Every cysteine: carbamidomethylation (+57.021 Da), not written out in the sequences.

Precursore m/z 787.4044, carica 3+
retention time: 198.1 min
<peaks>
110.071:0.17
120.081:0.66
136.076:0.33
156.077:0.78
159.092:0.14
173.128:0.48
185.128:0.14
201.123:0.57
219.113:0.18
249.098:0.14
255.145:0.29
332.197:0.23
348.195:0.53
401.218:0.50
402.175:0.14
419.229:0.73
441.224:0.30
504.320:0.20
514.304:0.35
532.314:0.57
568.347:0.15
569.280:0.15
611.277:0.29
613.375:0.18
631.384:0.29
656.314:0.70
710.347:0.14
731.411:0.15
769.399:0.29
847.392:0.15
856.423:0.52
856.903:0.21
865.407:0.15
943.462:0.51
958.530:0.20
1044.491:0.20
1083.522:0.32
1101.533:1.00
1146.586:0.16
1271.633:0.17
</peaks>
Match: SLFALVGTN[+0.9840]GQGIGTSSLSQWVH (strong) / SLFALVGTNGQ[+0.9840]GIGTSSLSQWVH (very weak)
The fragments leave the site open.
Mass error: +4.5 ppm
Protein: Protein-lysine N-trimethyltransferase SMYD5 (SMYD5, Q6GMV2)
Residues: 244-266
Neutral mass: 2359.191 Da
Order not fixed by the main ion series: S1-L2, G7-Q11, G14-T15
Ion assignments under the best match: y10+ = 1101.533; y1+ = 156.077; b4+ = 419.229; y5+ = 656.314; imm F = 120.081; b2+ = 201.123; b5+ = 532.314; b3+ = 348.195; y7+ = 856.423; y8+ = 943.462; b4-H2O+ = 401.218; a2+ = 173.128; b5-H2O+ = 514.304; y10-H2O+ = 1083.522; y3+ = 441.224; y2+ = 255.145; y6+ = 769.399; b6+ = 631.384; internal-LFA = 332.197; y17-NH3++ = 856.903; a5+ = 504.320; internal-FA = 219.113; b6-H2O+ = 613.375; y12+ = 1271.633; imm H = 110.071; b12+ = 1146.586; y4+ = 569.280; y17++ = 865.407; internal-AL = 185.128; imm W = 159.092; internal-SQW = 402.175

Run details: Biological source: Homo sapiens. Sample details: material: prostate tissue, FFPE radical prostatectomy; extract: whole cell protein extract, FASP digest; method: super-SILAC spike-in, SAX fractionation, Q Exactive. MS/MS fragmentation: HCD.